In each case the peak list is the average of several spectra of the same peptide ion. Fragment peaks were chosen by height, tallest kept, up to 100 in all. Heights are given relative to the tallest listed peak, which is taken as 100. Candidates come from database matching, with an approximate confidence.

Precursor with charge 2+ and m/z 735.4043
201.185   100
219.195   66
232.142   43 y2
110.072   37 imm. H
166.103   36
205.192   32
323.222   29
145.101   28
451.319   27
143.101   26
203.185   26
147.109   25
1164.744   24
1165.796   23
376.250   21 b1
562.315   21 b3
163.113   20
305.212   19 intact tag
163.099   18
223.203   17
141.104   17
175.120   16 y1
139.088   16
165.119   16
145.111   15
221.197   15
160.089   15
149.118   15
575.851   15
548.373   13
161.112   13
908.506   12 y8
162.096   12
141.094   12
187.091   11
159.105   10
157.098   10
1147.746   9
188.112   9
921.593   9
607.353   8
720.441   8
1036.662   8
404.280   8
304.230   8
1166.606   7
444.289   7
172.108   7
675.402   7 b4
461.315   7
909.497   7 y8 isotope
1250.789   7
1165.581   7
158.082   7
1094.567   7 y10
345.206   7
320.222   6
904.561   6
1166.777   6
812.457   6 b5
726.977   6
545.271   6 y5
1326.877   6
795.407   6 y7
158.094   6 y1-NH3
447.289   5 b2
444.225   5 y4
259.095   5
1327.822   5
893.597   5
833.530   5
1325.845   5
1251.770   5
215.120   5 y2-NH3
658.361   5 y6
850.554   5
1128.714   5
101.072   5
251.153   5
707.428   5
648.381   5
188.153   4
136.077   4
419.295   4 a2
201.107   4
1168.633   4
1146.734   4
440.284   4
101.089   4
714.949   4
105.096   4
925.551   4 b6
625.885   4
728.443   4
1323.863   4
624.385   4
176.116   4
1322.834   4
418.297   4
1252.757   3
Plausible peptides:
1) [iTRAQ8plex]-AADIHITPDGR [0.99]
PTMs: an iTRAQ 8-plex tag on the N-terminus
Elemental formula: C56[13C]7H104N19[15N]O20
Theoretical neutral mass: 1468.7941 Da
From protein: 6-phosphogluconolactonase (pgl, P52697)
Order taken from the database: P8-D9

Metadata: organism=Escherichia coli. Ion dissociation was performed by HCD.